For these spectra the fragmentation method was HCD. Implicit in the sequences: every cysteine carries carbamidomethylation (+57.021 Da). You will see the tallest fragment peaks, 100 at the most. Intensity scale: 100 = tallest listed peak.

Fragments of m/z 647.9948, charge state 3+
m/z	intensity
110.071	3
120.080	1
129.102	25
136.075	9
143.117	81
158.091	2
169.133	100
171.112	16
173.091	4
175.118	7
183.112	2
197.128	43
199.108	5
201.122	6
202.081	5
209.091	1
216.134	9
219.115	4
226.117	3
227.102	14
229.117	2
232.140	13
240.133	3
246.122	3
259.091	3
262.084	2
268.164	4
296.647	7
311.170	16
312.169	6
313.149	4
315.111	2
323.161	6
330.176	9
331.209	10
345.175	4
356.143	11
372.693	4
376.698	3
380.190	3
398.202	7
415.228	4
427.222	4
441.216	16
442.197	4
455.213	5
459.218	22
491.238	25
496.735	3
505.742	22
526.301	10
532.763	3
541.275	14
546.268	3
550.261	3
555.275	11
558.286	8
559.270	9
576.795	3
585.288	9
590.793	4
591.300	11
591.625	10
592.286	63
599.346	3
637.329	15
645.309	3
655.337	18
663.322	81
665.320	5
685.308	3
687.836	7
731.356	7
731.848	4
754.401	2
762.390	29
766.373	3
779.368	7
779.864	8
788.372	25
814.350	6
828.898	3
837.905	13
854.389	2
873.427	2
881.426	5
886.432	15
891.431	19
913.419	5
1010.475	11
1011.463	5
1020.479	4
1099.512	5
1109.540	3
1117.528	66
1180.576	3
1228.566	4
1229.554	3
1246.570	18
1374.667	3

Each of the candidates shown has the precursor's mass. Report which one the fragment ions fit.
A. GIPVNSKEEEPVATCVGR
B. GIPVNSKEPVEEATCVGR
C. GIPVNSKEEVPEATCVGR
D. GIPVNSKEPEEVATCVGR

Candidate D, GIPVNSKEPEEVATCVGR.

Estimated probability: 99%
Fragment assignments: 143.117 a2; 158.091 y1-NH3; 169.133 int. PV-CO; 171.112 b2; 173.091 int. AT; 175.118 y1; 197.128 int. PV; 199.108 int. EP-CO; 201.122 int. EV-CO; 202.081 int. NS; 209.091 int. EP-H2O; 216.134 int. SK; 227.102 int. EP; 229.117 int. EV; 232.140 y2; 246.122 y4²⁺; 259.091 int. EE; 262.084 int. TC; 268.164 b3; 296.647 y5²⁺; 311.170 int. PVN; 323.161 y6-H2O²⁺; 330.176 int. NSK; 331.209 y3; 345.175 int. SKE; 356.143 int. EPE; 372.693 y7-H2O²⁺; 398.202 int. PVNS; 455.213 int. PEEV; 459.218 int. NSKE; 491.238 y4; 550.261 y10-H2O²⁺; 559.270 y10²⁺; 590.793 b11²⁺; 592.286 y5; 645.309 y6-H2O; 655.337 int. PVNSKE; 663.322 y6; 687.836 y12²⁺; 731.356 y13²⁺; 762.390 y7; 779.368 y14-H2O²⁺; 779.864 y14-NH3²⁺; 788.372 y14²⁺; 828.898 y15-H2O²⁺; 837.905 y15²⁺; 873.427 y8-H2O; 886.432 y16²⁺; 891.431 y8; 1020.479 y9; 1099.512 y10-H2O; 1117.528 y10; 1180.576 b11; 1228.566 y11-H2O; 1229.554 y11-NH3; 1246.570 y11; 1374.667 y12